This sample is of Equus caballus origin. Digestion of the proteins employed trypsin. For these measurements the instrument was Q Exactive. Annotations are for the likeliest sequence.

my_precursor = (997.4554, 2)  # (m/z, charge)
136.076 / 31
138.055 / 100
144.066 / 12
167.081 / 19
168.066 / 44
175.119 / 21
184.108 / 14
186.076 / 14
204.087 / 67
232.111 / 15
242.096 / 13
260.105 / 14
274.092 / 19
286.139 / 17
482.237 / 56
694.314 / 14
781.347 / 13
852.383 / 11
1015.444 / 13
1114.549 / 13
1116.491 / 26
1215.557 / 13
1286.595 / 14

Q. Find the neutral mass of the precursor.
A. It comes to 1992.896 Da, via (m/z − 1.00728) × 2.

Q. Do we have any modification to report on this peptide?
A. No, there is none to report.

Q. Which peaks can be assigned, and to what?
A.
* 482.237 = y4
* 136.076 = imm. Y
* 1116.491 = y10
* 175.119 = y1
* 286.139 = int LDG
* 232.111 = a2
* 694.314 = y6
* 1286.595 = y12
* 260.105 = b2
* 242.096 = b2-H2O
* 1015.444 = y9
* 1215.557 = y11
* 781.347 = y7
* 852.383 = y8

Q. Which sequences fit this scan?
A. QMLDGYAVTYASPDGSYR
Reliability: 99%

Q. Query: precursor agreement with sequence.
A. The m/z calculates to 997.4516, so the error is +3.8 ppm.

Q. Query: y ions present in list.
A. y1, y4, y6, y7, y8, y9, y10, y11 and y12.

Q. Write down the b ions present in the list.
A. b2.